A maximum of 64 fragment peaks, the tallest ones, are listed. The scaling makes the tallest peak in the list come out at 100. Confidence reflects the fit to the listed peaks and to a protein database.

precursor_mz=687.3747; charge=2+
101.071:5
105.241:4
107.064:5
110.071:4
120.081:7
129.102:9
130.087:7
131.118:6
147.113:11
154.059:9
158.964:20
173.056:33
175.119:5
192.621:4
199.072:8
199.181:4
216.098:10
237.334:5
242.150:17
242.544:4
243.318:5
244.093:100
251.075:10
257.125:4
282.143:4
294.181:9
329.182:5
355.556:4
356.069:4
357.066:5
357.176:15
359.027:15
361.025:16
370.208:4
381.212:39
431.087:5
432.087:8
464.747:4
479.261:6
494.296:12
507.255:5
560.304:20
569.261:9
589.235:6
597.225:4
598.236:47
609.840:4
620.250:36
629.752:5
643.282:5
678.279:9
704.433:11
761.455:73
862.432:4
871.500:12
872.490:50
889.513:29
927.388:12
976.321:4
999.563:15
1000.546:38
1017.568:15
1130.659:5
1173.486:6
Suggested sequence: DGALQQGPLLSFK
Confidence in the match: 99%
Close rivals: none close
Molecular formula: C62H100N16O19 | Share of listed intensity explained: 62% | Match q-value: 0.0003 | Protein: Putative quinoprotein glucose/ sorbosone dehydrogenase (NVIE_005600, A0A060HHD1) | Protein positions: 107-119
Identified fragments:
- 147.113: y1
- 294.181: y2
- 381.212: y3
- 494.296: y4
- 704.433: y6
- 761.455: y7
- 889.513: y8
- 1017.568: y9
- 1130.659: y10
- 173.056: b2
- 244.093: b3
- 357.176: b4
- 129.102: y1-18
- 130.087: y1-17
- 871.500: y8-18
- 872.490: y8-17
- 999.563: y9-18
- 1000.546: y9-17
- 862.432: b9-18
- 216.098: a3
- 329.182: a4
- 242.150: int. LQ
- 257.125: int. QQ
- 370.208: int. LQQ
- 101.071: immonium Q
- 120.081: immonium F

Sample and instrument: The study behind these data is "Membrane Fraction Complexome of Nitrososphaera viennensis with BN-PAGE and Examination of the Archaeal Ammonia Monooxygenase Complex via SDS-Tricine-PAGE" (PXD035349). This sample is of Nitrososphaera viennensis EN76 origin. The sample: strain: EN76; material: membrane fraction; medium: freshwater medium with ammonium chloride and pyruvate; setting: continuous bioreactor culture; extract: n-dodecyl-beta-D-maltoside solubilised membrane proteins, gel bands. Digestion enzyme: trypsin. The experiment used Q Exactive HF as its mass spectrometer. Note that fragments of known charge are reported as if singly charged.